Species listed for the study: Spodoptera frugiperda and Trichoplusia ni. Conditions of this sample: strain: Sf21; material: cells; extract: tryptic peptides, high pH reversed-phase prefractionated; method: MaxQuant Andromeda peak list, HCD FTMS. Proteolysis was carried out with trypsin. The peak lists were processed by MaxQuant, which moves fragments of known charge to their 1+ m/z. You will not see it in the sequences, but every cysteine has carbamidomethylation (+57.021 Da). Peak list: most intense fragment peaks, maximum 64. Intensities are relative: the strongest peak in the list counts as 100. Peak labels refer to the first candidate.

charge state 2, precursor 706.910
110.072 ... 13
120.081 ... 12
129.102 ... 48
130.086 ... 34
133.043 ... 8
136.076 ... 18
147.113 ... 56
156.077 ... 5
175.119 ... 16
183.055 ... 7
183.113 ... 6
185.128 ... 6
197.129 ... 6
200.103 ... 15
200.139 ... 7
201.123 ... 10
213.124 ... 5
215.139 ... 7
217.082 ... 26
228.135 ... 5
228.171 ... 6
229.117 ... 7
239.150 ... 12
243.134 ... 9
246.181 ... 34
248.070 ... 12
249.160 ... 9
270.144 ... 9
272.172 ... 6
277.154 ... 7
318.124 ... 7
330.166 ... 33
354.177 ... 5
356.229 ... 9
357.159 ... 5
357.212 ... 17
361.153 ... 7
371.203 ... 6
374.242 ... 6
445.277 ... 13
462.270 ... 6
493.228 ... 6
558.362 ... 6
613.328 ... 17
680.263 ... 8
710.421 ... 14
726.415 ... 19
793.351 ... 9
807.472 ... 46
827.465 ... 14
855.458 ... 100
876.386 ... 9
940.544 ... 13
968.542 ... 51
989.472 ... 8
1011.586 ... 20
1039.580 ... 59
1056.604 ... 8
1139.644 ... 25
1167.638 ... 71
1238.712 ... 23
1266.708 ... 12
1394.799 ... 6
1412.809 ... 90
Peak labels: y(1) (147.113), y(2) (246.181), y(3) (374.242), y(4) (445.277), y(5) (558.362), b(3) (371.203), b(5) (613.328), b(6) (726.415), b(7) (855.458), b(8) (968.542), b(9) (1039.580), b(10) (1167.638), b(11) (1266.708), y(1)-H2O (129.102), y(1)-NH3 (130.086), y(2)-H2O (228.171), y(3)-H2O (356.229), y(3)-NH3 (357.212), b(2)-NH3 (239.150), b(3)-NH3 (354.177), a(7) (827.465), a(8) (940.544), a(9) (1011.586), a(10) (1139.644), a(11) (1238.712), precursor (1412.809), internal LA (185.128), internal AQ (200.103), internal QV-CO (200.139), internal DL-CO (201.123), internal LE-CO (215.139), internal QV (228.135), internal DL (229.117), internal LE (243.134)
Ranked matches: {"VRDLELELAQVK": "99%"}
Formula: C62H109N17O20
Calculated mass: 1411.8035 Da
Precursor neutral mass: 1411.805 Da
Order not shown by the fragments: V1-D3, L4-E5